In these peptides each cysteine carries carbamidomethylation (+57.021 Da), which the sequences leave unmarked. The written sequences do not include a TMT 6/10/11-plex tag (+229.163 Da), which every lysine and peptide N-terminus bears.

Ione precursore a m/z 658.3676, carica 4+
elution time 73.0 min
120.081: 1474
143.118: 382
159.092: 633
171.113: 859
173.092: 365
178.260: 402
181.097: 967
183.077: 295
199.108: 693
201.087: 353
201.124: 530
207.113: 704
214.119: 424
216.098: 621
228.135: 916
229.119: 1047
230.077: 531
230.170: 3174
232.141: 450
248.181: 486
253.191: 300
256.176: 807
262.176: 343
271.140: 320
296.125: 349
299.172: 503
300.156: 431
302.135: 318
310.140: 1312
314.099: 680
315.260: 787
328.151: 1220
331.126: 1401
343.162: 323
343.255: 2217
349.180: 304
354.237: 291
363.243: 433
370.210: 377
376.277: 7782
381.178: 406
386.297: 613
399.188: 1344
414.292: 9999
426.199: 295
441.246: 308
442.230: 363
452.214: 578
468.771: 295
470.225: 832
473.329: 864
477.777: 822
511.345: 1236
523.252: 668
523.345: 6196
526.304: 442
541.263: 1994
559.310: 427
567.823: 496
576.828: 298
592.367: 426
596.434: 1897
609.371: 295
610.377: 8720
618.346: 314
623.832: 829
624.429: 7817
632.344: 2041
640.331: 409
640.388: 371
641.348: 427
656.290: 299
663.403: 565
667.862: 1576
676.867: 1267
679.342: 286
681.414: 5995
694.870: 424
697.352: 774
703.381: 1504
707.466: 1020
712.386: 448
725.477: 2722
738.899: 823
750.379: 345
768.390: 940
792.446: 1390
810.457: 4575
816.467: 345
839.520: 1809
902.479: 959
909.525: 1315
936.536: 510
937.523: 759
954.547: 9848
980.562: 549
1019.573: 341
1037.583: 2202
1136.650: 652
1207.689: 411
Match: LAPITNDPTEAAAVGAVEASFK [99%]
PTMs: only the fixed ones; Molecular formula: C112[13C]8H194N26[15N]2O37; Observed mass: 2629.441 Da; Order taken from the database: P8-A12
Matched peaks: 120.081 Imm-F, 143.118 int. AV-CO, 171.113 int. AV, 173.092 int. EA-CO, 181.097 int. PT-H2O, 183.077 int. EA-H2O, 199.108 int. PT, 201.087 int. EA, 201.124 int. VE-CO, 214.119 int. AAA, 216.098 int. TN, 228.135 int. AVG, 229.119 int. VE, 230.077 int. ND, 230.170 cleaved tag, 262.176 y2++, 299.172 int. AAVG, 300.156 int. AVE, 302.135 int. TEA, 310.140 int. PTE-H2O, 315.260 a1, 328.151 int. PTE, 331.126 int. TND, 343.162 int. EAAA, 343.255 b1, 376.277 y1, 386.297 a2, 399.188 int. PTEA, 414.292 b2, 470.225 int. PTEAA, 511.345 b3, 523.345 y2, 541.263 int. PITND, 592.367 y3-H2O, 596.434 a4, 610.377 y3, 624.429 b4, 663.403 y4-H2O, 681.414 y4, 707.466 b5-H2O, 725.477 b5, 792.446 y5-H2O, 810.457 y5, 839.520 b6, 909.525 y6, 936.536 b7-H2O, 937.523 b7-NH3, 954.547 b7, 980.562 y7, 1019.573 y8-H2O, 1037.583 y8, 1136.650 y9, 1207.689 y10

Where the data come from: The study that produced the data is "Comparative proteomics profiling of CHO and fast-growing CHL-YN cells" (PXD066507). The sample was sourced from Cricetulus griseus. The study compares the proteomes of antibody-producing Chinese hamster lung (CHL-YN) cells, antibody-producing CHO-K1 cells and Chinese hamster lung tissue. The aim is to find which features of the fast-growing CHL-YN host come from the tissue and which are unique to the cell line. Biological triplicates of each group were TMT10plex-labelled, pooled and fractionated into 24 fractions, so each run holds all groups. Recorded for this sample: tmt channels: CHO-K1-IgG cells, CHL-YN-IgG cells, lung tissue (triplicates); fraction: 12. Protein digestion was performed with trypsin. Peptides were fragmented with HCD and the spectra were recorded on Orbitrap Fusion Lumos.